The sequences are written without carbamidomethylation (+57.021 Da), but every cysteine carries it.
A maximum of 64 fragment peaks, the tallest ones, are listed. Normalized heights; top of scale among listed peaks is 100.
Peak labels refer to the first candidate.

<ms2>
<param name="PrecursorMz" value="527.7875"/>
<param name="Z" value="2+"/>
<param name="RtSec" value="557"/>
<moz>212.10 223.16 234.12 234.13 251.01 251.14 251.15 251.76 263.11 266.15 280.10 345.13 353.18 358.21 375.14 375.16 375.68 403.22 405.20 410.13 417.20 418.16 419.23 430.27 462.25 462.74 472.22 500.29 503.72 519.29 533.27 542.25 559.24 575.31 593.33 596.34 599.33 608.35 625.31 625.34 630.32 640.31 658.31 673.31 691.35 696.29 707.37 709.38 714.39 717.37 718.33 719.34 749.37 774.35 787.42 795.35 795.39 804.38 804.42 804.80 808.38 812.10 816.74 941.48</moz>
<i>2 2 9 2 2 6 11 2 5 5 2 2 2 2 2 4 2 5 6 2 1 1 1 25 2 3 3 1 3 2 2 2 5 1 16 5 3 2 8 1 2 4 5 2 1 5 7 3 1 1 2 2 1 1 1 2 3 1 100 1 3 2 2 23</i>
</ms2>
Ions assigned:
  430.27 y4
  593.33 y5 +Y
  707.37 y6 +N
  804.42 y7 +P
  941.48 y8 +H
  251.15 b2 +LH
  462.25 b4 +PN
  625.31 b5 +Y
  405.20 b7²⁺ +PS
  575.31 y5-H2O
  223.16 a2
  212.10 int. PN
  472.22 int. PNYP
  658.31 int. PNYPSV
Best candidate: LHPNYPSVK
How sure: secure
Molecular formula: C49H75N13O13 | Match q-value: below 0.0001 | Protein match: Vacuolar transporter chaperone 3 complex subunit 3 (VTC3, Q02725) | Observed mass: 1053.560 Da | Order not fixed by the main ion series: P6-S7, V8-K9

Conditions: Sample from Saccharomyces cerevisiae. Experimental condition: strain: BY4741; material: isolated vacuoles; genotype: wild type; time: stationary phase. Protein cleavage by trypsin.